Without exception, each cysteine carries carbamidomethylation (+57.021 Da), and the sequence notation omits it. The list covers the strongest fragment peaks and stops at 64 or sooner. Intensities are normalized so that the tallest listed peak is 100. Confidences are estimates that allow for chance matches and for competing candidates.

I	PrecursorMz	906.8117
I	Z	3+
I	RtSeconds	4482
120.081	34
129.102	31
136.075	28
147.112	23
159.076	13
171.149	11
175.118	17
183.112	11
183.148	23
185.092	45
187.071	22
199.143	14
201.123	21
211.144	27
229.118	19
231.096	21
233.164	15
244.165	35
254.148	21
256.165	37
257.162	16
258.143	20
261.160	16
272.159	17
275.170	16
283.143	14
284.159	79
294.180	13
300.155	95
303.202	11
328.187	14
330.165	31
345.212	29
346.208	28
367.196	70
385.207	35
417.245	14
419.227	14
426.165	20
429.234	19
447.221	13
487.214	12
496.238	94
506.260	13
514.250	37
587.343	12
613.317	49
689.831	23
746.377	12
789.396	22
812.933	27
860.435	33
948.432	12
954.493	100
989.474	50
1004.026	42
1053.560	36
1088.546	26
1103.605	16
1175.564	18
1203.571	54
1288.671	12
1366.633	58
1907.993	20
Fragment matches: y1 +K at 147.112, y2 +Q at 275.170, y3 +A at 346.208, y4 +A at 417.245, y16 2+ at 812.933, y19 +PAD at 1907.993, y19 2+ at 954.493, y20 2+ +V at 1004.026, y21 2+ +V at 1053.560, b2 +[+42.0106]-AA at 185.092, b3 +V at 284.159, b4 +T at 385.207, b5 +E at 514.250, b6 +V at 613.317, y1-H2O at 129.102, y2-H2O at 257.162, y2-NH3 at 258.143, b4-H2O at 367.196, b5-H2O at 496.238, a3 at 256.165, internal AD-CO at 159.076, internal VV-CO at 171.149, internal VT-H2O at 183.112, internal PL-CO at 183.148, internal AD at 187.071, internal VV at 199.143, internal VT at 201.123, internal PL at 211.144, internal EV at 229.118, internal TE at 231.096, internal AVT-H2O at 254.148, internal AVT at 272.159, internal EVV at 328.187, internal VTE at 330.165, internal VTEV at 429.234
Ranked matches:
1. [+42.0106]-AAVTEVVVPADGAEARPLAAEELAAQK - high
Modifications: acetylation on the N-terminus
Precursor mass error: -3.8 ppm
Intensity explained: 60%
From protein: Pre-mRNA-splicing factor SYF2 (Syf2, Q9D198)
Species: Mus musculus
Measured neutral mass: 2717.413 Da
Residues the ladder does not order: A1-A2, P9-D11, G12-L23

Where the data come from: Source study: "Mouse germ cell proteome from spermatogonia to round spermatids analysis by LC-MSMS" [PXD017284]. The origin of the sample is Mus musculus. The peptides result from digestion with trypsin. The fragmentation method was HCD, and the measurements were made on Q Exactive HF.